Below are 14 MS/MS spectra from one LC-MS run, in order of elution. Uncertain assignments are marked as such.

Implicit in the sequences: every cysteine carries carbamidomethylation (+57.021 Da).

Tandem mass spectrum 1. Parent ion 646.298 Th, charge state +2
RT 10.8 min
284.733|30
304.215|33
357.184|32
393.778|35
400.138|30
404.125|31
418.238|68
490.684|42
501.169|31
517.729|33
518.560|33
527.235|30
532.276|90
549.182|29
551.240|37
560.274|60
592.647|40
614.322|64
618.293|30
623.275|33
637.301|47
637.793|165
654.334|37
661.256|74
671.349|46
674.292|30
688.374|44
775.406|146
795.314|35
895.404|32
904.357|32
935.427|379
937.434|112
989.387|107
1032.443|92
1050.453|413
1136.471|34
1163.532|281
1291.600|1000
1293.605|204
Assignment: GALDCSGVNDRK, probability 0.99
Bond coverage: 9 of 11
Explained peaks:
284.733|30 [?]
304.215|33 [?]
357.184|32 [b4]
393.778|35 [?]
400.138|30 [?]
404.125|31 [?]
418.238|68 [y3]
490.684|42 [?]
501.169|31 [?]
517.729|33 [?]
518.560|33 [?]
527.235|30 [?]
532.276|90 [y4]
549.182|29 [?]
551.240|37 [?]
560.274|60 [?]
592.647|40 [?]
614.322|64 [y5-NH3]
618.293|30 [?]
623.275|33 [?]
637.301|47 [p-H2O(2+)]
637.793|165 [p-NH3(2+)]
654.334|37 [?]
661.256|74 [b7]
671.349|46 [y6-NH3]
674.292|30 [?]
688.374|44 [y6]
775.406|146 [y7]
795.314|35 [?]
895.404|32 [?]
904.357|32 [?]
935.427|379 [y8]
937.434|112 [?]
989.387|107 [b10]
1032.443|92 [y9-H2O]
1050.453|413 [y9]
1136.471|34 [?]
1163.532|281 [y10]
1291.600|1000 [p]
1293.605|204 [?]

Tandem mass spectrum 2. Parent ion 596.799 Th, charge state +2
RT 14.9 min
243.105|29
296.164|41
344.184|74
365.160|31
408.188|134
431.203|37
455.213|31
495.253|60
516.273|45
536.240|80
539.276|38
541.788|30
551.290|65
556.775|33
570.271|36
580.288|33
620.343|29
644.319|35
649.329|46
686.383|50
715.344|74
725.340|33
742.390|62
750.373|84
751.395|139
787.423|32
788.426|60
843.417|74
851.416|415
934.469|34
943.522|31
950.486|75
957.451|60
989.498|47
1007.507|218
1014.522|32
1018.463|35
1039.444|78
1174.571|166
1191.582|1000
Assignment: ANGVTTLQGM[+15.9949]GK, probability 0.99
Bond coverage: 7 of 11
Explained peaks:
243.105|29 [b3]
296.164|41 [?]
344.184|74 [?]
365.160|31 [?]
408.188|134 [y4]
431.203|37 [?]
455.213|31 [?]
495.253|60 [y10-H2O(2+)]
516.273|45 [?]
536.240|80 [y5]
539.276|38 [?]
541.788|30 [?]
551.290|65 [?]
556.775|33 [?]
570.271|36 [?]
580.288|33 [?]
620.343|29 [?]
644.319|35 [?]
649.329|46 [y6]
686.383|50 [?]
715.344|74 [?]
725.340|33 [?]
742.390|62 [?]
750.373|84 [y7]
751.395|139 [?]
787.423|32 [y8-CH4SO]
788.426|60 [?]
843.417|74 [?]
851.416|415 [y8]
934.469|34 [?]
943.522|31 [?]
950.486|75 [y9]
957.451|60 [?]
989.498|47 [y10-H2O]
1007.507|218 [y10]
1014.522|32 [?]
1018.463|35 [?]
1039.444|78 [?]
1174.571|166 [?]
1191.582|1000 [?]

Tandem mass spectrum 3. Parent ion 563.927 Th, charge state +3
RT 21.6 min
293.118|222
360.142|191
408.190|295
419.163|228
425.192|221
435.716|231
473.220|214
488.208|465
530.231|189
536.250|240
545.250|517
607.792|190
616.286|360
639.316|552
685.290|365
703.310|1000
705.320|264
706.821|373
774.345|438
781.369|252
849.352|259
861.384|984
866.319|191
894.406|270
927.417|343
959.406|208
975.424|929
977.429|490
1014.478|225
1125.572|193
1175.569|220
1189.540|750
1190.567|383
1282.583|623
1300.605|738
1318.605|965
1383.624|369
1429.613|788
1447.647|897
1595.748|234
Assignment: ELEETLNSASAHNM[+15.9949]K, probability 0.99
Bond coverage: 10 of 14
Explained peaks:
293.118|222 [?]
360.142|191 [?]
408.190|295 [y3]
419.163|228 [?]
425.192|221 [?]
435.716|231 [?]
473.220|214 [LEET internal]
488.208|465 [y9(2+)]
530.231|189 [?]
536.250|240 [y10-NH3(2+)]
545.250|517 [y4]
607.792|190 [?]
616.286|360 [y5]
639.316|552 [y6-CH4SO]
685.290|365 [?]
703.310|1000 [y6]
705.320|264 [?]
706.821|373 [?]
774.345|438 [y7]
781.369|252 [?]
849.352|259 [?]
861.384|984 [y8]
866.319|191 [?]
894.406|270 [?]
927.417|343 [?]
959.406|208 [?]
975.424|929 [y9]
977.429|490 [?]
1014.478|225 [?]
1125.572|193 [?]
1175.569|220 [?]
1189.540|750 [y11]
1190.567|383 [?]
1282.583|623 [b12]
1300.605|738 [y12-H2O]
1318.605|965 [y12]
1383.624|369 [?]
1429.613|788 [y13-H2O]
1447.647|897 [y13]
1595.748|234 [?]

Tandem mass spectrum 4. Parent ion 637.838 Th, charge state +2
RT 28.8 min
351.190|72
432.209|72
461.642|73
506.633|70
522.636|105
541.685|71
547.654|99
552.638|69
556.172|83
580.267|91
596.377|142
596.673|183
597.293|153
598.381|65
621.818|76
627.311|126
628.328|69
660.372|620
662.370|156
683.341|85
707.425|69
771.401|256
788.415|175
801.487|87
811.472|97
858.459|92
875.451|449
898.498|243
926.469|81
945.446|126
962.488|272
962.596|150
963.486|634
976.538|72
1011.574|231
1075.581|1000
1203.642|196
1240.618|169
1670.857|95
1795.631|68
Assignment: AQISSQPVGM[+15.9949]LK, probability 0.90
Bond coverage: 5 of 11
Explained peaks:
351.190|72 [?]
432.209|72 [?]
461.642|73 [?]
506.633|70 [?]
522.636|105 [?]
541.685|71 [?]
547.654|99 [?]
552.638|69 [?]
556.172|83 [?]
580.267|91 [?]
596.377|142 [y6-CH4SO]
596.673|183 [?]
597.293|153 [b6-H2O]
598.381|65 [?]
621.818|76 [?]
627.311|126 [?]
628.328|69 [?]
660.372|620 [y6]
662.370|156 [?]
683.341|85 [?]
707.425|69 [?]
771.401|256 [y7-NH3]
788.415|175 [?]
801.487|87 [?]
811.472|97 [?]
858.459|92 [?]
875.451|449 [y8]
898.498|243 [y9-CH4SO]
926.469|81 [?]
945.446|126 [?]
962.488|272 [y9]
962.596|150 [?]
963.486|634 [?]
976.538|72 [?]
1011.574|231 [y10-CH4SO]
1075.581|1000 [y10]
1203.642|196 [y11]
1240.618|169 [?]
1670.857|95 [?]
1795.631|68 [?]

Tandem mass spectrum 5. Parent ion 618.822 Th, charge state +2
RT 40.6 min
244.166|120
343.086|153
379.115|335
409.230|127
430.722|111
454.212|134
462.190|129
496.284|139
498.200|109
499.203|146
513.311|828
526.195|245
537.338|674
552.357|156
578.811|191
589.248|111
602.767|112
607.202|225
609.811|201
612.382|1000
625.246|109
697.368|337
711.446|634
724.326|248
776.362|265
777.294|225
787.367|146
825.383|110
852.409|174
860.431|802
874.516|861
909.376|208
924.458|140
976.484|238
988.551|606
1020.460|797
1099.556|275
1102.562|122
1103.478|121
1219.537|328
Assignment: M[+15.9949]TNYVVPAGIR, probability 0.99
Bond coverage: 5 of 10
Explained peaks:
244.166|120 [?]
343.086|153 [?]
379.115|335 [?]
409.230|127 [?]
430.722|111 [?]
454.212|134 [?]
462.190|129 [?]
496.284|139 [y5-NH3]
498.200|109 [a4]
499.203|146 [?]
513.311|828 [y5]
526.195|245 [b4]
537.338|674 [?]
552.357|156 [?]
578.811|191 [?]
589.248|111 [?]
602.767|112 [?]
607.202|225 [?]
609.811|201 [p-H2O(2+)]
612.382|1000 [y6]
625.246|109 [?]
697.368|337 [?]
711.446|634 [y7]
724.326|248 [b6]
776.362|265 [?]
777.294|225 [?]
787.367|146 [?]
825.383|110 [?]
852.409|174 [?]
860.431|802 [?]
874.516|861 [y8]
909.376|208 [?]
924.458|140 [?]
976.484|238 [?]
988.551|606 [y9]
1020.460|797 [?]
1099.556|275 [?]
1102.562|122 [?]
1103.478|121 [?]
1219.537|328 [?]

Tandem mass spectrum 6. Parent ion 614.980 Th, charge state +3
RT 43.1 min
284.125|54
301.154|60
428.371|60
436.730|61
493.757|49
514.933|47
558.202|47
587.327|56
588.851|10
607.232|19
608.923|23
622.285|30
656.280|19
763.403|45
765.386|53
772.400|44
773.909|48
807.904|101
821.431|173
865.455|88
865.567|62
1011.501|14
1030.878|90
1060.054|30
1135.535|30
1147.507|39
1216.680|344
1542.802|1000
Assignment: NSVPNDPRSPFVTSGIR, probability 0.60
Explained peaks:
284.125|54 [b3-NH3]
301.154|60 [b3]
428.371|60 [?]
436.730|61 [?]
493.757|49 [?]
514.933|47 [?]
558.202|47 [?]
587.327|56 [?]
588.851|10 [?]
607.232|19 [?]
608.923|23 [?]
622.285|30 [?]
656.280|19 [?]
763.403|45 [y14-NH3(2+)]
765.386|53 [?]
772.400|44 [?]
773.909|48 [?]
807.904|101 [?]
821.431|173 [y15(2+)]
865.455|88 [?]
865.567|62 [?]
1011.501|14 [?]
1030.878|90 [?]
1060.054|30 [?]
1135.535|30 [?]
1147.507|39 [?]
1216.680|344 [y11]
1542.802|1000 [y14]

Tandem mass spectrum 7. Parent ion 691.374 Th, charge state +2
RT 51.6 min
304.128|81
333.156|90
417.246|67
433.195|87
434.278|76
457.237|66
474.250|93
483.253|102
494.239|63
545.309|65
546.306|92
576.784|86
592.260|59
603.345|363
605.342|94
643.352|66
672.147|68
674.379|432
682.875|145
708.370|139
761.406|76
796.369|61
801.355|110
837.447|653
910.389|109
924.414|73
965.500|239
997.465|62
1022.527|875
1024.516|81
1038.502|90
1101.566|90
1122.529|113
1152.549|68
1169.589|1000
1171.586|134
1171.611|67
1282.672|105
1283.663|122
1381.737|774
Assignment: VLFGQYAGSNVVK, probability 0.99
Bond coverage: 7 of 12
Explained peaks:
304.128|81 [?]
333.156|90 [FGQ internal]
417.246|67 [b4]
433.195|87 [?]
434.278|76 [?]
457.237|66 [?]
474.250|93 [y9-H2O(2+)]
483.253|102 [y9(2+)]
494.239|63 [?]
545.309|65 [b5]
546.306|92 [?]
576.784|86 [y11-NH3(2+)]
592.260|59 [?]
603.345|363 [y6]
605.342|94 [?]
643.352|66 [?]
672.147|68 [?]
674.379|432 [y7]
682.875|145 [?]
708.370|139 [b6]
761.406|76 [b7-H2O]
796.369|61 [?]
801.355|110 [?]
837.447|653 [y8]
910.389|109 [?]
924.414|73 [?]
965.500|239 [y9]
997.465|62 [?]
1022.527|875 [y10]
1024.516|81 [?]
1038.502|90 [?]
1101.566|90 [?]
1122.529|113 [?]
1152.549|68 [y11-NH3]
1169.589|1000 [y11]
1171.586|134 [?]
1171.611|67 [?]
1282.672|105 [y12]
1283.663|122 [?]
1381.737|774 [p]

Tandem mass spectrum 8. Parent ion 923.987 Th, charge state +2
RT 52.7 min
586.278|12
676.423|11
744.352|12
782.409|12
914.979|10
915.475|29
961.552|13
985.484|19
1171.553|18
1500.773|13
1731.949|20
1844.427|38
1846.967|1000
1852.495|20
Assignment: DRESTTPVVGEITLTTK, probability 0.90
Bond coverage: 4 of 16
Explained peaks:
586.278|12 [b11(2+)]
676.423|11 [y6]
744.352|12 [?]
782.409|12 [?]
914.979|10 [p-H2O(2+)]
915.475|29 [p-NH3(2+)]
961.552|13 [y9]
985.484|19 [b9]
1171.553|18 [b11]
1500.773|13 [?]
1731.949|20 [y16]
1844.427|38 [?]
1846.967|1000 [p]
1852.495|20 [?]

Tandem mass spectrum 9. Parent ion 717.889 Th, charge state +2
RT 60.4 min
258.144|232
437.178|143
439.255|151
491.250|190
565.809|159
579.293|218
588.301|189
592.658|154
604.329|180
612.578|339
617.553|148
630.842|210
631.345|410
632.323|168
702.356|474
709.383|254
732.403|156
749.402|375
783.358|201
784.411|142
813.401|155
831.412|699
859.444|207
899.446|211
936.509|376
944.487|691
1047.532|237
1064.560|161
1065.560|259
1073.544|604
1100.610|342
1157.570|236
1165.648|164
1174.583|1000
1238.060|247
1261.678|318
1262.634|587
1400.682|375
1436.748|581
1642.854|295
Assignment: FLTELQAQLDEK, probability 0.90
Bond coverage: 6 of 11
Explained peaks:
258.144|232 [y2-H2O]
437.178|143 [?]
439.255|151 [?]
491.250|190 [b4]
565.809|159 [?]
579.293|218 [y10-NH3(2+)]
588.301|189 [?]
592.658|154 [?]
604.329|180 [b5]
612.578|339 [?]
617.553|148 [?]
630.842|210 [?]
631.345|410 [?]
632.323|168 [y5]
702.356|474 [?]
709.383|254 [?]
732.403|156 [b6]
749.402|375 [?]
783.358|201 [?]
784.411|142 [?]
813.401|155 [y7-H2O]
831.412|699 [y7]
859.444|207 [?]
899.446|211 [?]
936.509|376 [?]
944.487|691 [y8]
1047.532|237 [?]
1064.560|161 [?]
1065.560|259 [?]
1073.544|604 [y9]
1100.610|342 [?]
1157.570|236 [y10-NH3]
1165.648|164 [?]
1174.583|1000 [y10]
1238.060|247 [?]
1261.678|318 [?]
1262.634|587 [?]
1400.682|375 [?]
1436.748|581 [?]
1642.854|295 [?]

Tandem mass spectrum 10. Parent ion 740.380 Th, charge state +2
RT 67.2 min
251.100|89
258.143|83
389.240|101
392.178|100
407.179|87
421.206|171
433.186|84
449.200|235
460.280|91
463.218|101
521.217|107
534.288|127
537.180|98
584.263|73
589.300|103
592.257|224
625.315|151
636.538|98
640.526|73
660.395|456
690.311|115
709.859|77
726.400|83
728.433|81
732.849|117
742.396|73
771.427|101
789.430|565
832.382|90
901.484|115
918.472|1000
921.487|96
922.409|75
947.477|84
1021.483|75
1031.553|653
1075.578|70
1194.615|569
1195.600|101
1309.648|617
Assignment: AVDYLEESLALEK, probability 0.99
Bond coverage: 8 of 12
Explained peaks:
251.100|89 [?]
258.143|83 [a3]
389.240|101 [y3]
392.178|100 [DYL internal]
407.179|87 [?]
421.206|171 [a4]
433.186|84 [?]
449.200|235 [b4]
460.280|91 [y4]
463.218|101 [?]
521.217|107 [DYLE internal]
534.288|127 [?]
537.180|98 [?]
584.263|73 [?]
589.300|103 [y10-NH3(2+)]
592.257|224 [?]
625.315|151 [?]
636.538|98 [?]
640.526|73 [?]
660.395|456 [y6]
690.311|115 [?]
709.859|77 [?]
726.400|83 [?]
728.433|81 [?]
732.849|117 [?]
742.396|73 [?]
771.427|101 [y7-H2O]
789.430|565 [y7]
832.382|90 [?]
901.484|115 [?]
918.472|1000 [y8]
921.487|96 [?]
922.409|75 [?]
947.477|84 [?]
1021.483|75 [?]
1031.553|653 [y9]
1075.578|70 [?]
1194.615|569 [y10]
1195.600|101 [?]
1309.648|617 [y11]

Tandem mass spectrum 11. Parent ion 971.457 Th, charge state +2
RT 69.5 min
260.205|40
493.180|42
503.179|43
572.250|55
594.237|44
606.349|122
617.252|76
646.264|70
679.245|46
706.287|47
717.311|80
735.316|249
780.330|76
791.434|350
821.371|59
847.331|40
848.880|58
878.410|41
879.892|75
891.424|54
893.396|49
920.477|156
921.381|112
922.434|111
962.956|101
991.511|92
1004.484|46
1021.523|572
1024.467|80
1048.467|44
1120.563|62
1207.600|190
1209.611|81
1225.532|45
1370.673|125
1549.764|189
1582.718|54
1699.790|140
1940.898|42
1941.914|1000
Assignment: IEEAEYWTEGQAQFLK, probability 0.90
Bond coverage: 7 of 15
Explained peaks:
260.205|40 [?]
493.180|42 [?]
503.179|43 [?]
572.250|55 [b5]
594.237|44 [?]
606.349|122 [y5]
617.252|76 [?]
646.264|70 [?]
679.245|46 [?]
706.287|47 [?]
717.311|80 [b6-H2O]
735.316|249 [b6]
780.330|76 [?]
791.434|350 [y7]
821.371|59 [?]
847.331|40 [?]
848.880|58 [?]
878.410|41 [?]
879.892|75 [?]
891.424|54 [?]
893.396|49 [a7]
920.477|156 [y8]
921.381|112 [b7]
922.434|111 [?]
962.956|101 [p-NH3(2+)]
991.511|92 [?]
1004.484|46 [y9-NH3]
1021.523|572 [y9]
1024.467|80 [?]
1048.467|44 [?]
1120.563|62 [?]
1207.600|190 [y10]
1209.611|81 [?]
1225.532|45 [?]
1370.673|125 [y11]
1549.764|189 [?]
1582.718|54 [?]
1699.790|140 [y14]
1940.898|42 [?]
1941.914|1000 [p]

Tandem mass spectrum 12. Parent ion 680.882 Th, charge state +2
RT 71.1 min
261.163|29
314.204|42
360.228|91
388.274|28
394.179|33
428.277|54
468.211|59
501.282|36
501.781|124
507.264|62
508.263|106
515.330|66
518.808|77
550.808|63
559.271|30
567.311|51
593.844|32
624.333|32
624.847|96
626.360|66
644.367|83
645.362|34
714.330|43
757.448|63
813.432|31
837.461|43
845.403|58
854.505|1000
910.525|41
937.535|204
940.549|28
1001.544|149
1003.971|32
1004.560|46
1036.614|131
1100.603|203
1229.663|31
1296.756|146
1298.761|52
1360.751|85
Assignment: IFVM[+15.9949]PLEQVIR, probability 0.99
Bond coverage: 7 of 10
Explained peaks:
261.163|29 [b2]
314.204|42 [?]
360.228|91 [b3]
388.274|28 [?]
394.179|33 [FVM[+15.9949] internal]
428.277|54 [?]
468.211|59 [?]
501.282|36 [y8(2+)]
501.781|124 [?]
507.264|62 [b4]
508.263|106 [?]
515.330|66 [y4]
518.808|77 [y9-CH4SO(2+)]
550.808|63 [y9(2+)]
559.271|30 [?]
567.311|51 [PLEQV internal]
593.844|32 [?]
624.333|32 [y10(2+)]
624.847|96 [?]
626.360|66 [y5-H2O]
644.367|83 [y5]
645.362|34 [?]
714.330|43 [?]
757.448|63 [y6]
813.432|31 [?]
837.461|43 [?]
845.403|58 [?]
854.505|1000 [y7]
910.525|41 [?]
937.535|204 [?]
940.549|28 [?]
1001.544|149 [y8]
1003.971|32 [?]
1004.560|46 [?]
1036.614|131 [y9-CH4SO]
1100.603|203 [y9]
1229.663|31 [y10-H2O]
1296.756|146 [?]
1298.761|52 [?]
1360.751|85 [?]

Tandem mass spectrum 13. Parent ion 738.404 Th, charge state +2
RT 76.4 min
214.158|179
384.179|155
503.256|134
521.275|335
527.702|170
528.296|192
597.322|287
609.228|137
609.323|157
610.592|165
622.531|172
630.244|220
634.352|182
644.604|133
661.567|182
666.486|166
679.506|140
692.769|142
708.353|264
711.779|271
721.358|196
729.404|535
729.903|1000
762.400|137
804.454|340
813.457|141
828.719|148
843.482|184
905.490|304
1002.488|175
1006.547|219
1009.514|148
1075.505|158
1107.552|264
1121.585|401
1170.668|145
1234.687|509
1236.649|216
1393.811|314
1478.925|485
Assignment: QILDTTGLLGM[+15.9949]IGK, probability 0.90
Bond coverage: 7 of 13
Explained peaks:
214.158|179 [a2]
384.179|155 [?]
503.256|134 [?]
521.275|335 [y5]
527.702|170 [?]
528.296|192 [?]
597.322|287 [?]
609.228|137 [?]
609.323|157 [y12-NH3(2+)]
610.592|165 [?]
622.531|172 [?]
630.244|220 [?]
634.352|182 [y6]
644.604|133 [?]
661.567|182 [?]
666.486|166 [?]
679.506|140 [?]
692.769|142 [?]
708.353|264 [?]
711.779|271 [?]
721.358|196 [?]
729.404|535 [p-H2O(2+)]
729.903|1000 [p-NH3(2+)]
762.400|137 [?]
804.454|340 [y8]
813.457|141 [?]
828.719|148 [?]
843.482|184 [?]
905.490|304 [y9]
1002.488|175 [?]
1006.547|219 [y10]
1009.514|148 [?]
1075.505|158 [?]
1107.552|264 [?]
1121.585|401 [y11]
1170.668|145 [y12-CH4SO]
1234.687|509 [y12]
1236.649|216 [?]
1393.811|314 [?]
1478.925|485 [?]

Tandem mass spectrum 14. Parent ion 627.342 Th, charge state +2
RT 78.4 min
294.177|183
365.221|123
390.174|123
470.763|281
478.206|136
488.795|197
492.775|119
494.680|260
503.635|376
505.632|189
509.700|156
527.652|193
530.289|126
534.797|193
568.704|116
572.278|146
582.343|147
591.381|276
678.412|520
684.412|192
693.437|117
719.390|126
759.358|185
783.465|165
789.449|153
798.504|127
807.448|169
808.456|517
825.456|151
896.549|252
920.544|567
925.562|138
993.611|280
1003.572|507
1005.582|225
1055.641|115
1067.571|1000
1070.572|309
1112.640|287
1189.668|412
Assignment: SVM[+15.9949]LESLLAFK, probability 0.99
Bond coverage: 7 of 10
Explained peaks:
294.177|183 [y2]
365.221|123 [y3]
390.174|123 [?]
470.763|281 [?]
478.206|136 [?]
488.795|197 [?]
492.775|119 [?]
494.680|260 [?]
503.635|376 [?]
505.632|189 [?]
509.700|156 [?]
527.652|193 [?]
530.289|126 [?]
534.797|193 [?]
568.704|116 [?]
572.278|146 [?]
582.343|147 [?]
591.381|276 [y5]
678.412|520 [y6]
684.412|192 [?]
693.437|117 [?]
719.390|126 [?]
759.358|185 [?]
783.465|165 [?]
789.449|153 [y7-H2O]
798.504|127 [?]
807.448|169 [y7]
808.456|517 [?]
825.456|151 [?]
896.549|252 [?]
920.544|567 [y8]
925.562|138 [?]
993.611|280 [?]
1003.572|507 [y9-CH4SO]
1005.582|225 [?]
1055.641|115 [?]
1067.571|1000 [y9]
1070.572|309 [?]
1112.640|287 [?]
1189.668|412 [?]

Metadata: Proteins were proteolysed with trypsin. The instrument in this experiment was timsTOF Pro.